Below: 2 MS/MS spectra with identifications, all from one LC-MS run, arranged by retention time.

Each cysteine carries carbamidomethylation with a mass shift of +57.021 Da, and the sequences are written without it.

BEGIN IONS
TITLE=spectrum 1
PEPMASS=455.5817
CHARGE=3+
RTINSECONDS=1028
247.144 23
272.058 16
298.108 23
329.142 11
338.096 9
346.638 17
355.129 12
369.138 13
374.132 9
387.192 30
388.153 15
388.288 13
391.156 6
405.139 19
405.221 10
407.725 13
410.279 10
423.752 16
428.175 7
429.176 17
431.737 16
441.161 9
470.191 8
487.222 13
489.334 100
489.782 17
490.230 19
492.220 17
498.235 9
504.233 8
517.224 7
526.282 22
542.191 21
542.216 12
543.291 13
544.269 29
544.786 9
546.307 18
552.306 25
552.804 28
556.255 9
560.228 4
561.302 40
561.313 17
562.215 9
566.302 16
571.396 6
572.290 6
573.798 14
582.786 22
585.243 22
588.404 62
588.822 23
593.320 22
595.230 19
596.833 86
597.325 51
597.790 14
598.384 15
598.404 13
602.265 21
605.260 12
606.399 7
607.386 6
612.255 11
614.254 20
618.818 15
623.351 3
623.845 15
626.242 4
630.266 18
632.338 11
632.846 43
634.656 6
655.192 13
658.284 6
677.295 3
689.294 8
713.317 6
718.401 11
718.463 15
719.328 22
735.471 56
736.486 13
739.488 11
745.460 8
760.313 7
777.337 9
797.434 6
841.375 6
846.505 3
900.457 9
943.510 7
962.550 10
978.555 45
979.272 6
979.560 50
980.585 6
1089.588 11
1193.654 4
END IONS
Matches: {"TAAE[Methyl]NEFVTLKK": "probable, 90%"}
Ion assignments:
- internal AE[Methyl]N, 329.142
- b4, 387.192
- y3, 388.288
- internal NEF, 391.156
- y7-18^2+, 423.752
- y4, 489.334
- y8^2+, 489.782
- internal NEFV, 490.230
- y9-18^2+, 552.306
- y9-17^2+, 552.804
- y9^2+, 561.313
- y5, 588.404
- y10^2+, 596.833
- b6-18, 612.255
- y11-18^2+, 623.351
- b6, 630.266
- y11^2+, 632.338
- y6, 735.471
- b7-17, 760.313
- b7, 777.337
- y7-18, 846.505
- y8, 978.555
- y8 M+1, 979.560

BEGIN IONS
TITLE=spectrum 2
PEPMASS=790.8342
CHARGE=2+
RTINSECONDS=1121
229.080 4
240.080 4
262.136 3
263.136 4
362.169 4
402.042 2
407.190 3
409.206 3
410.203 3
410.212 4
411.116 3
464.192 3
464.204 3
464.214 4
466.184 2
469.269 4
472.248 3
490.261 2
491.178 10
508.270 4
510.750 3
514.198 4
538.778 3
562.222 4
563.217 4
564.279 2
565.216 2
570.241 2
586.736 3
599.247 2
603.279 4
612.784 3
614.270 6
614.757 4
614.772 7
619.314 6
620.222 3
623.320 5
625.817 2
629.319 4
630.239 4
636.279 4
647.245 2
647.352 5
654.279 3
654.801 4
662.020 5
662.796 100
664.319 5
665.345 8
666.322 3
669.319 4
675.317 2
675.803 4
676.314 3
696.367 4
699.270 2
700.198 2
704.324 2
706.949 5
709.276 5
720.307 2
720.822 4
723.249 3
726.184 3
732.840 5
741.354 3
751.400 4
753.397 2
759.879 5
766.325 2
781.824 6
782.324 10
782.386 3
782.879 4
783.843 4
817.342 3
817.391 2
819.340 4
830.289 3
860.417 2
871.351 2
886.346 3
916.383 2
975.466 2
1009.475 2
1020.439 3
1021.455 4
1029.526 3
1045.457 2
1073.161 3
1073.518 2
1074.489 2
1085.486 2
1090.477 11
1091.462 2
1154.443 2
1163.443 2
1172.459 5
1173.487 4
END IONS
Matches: {"[Delta:H(2)C(2)]-DDPHACYSTVFDK": "probable, 85%"}
Ion assignments:
- a2, 229.080
- y2, 262.136
- internal VFD, 362.169
- y3, 409.206
- internal PHAC, 466.184
- y4-18, 490.261
- b4, 491.178
- y4, 508.270
- b5, 562.222
- b10^2+, 586.736
- y10^2+, 614.270
- y10^2+ M+1, 614.772
- y11-17^2+, 654.279
- y11^2+, 662.796
- y12^2+, 720.307
- prec-18^2+, 781.824
- prec-17^2+, 782.324
- y9, 1090.477
- b10-18, 1154.443
- b10, 1172.459

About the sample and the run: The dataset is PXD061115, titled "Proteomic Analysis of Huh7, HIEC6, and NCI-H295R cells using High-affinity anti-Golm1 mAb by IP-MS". The biological source of the sample is Homo sapiens. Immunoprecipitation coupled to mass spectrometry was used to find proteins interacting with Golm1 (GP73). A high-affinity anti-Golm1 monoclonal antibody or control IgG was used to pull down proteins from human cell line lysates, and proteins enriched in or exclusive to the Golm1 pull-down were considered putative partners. Sample details: strain: HIEC-6; treatment: anti-Golm1 (GP73) antibody pull-down; extract: immunoprecipitation. Enzyme: trypsin. The experiment used Bruker Daltonics timsTOF series as its mass spectrometer.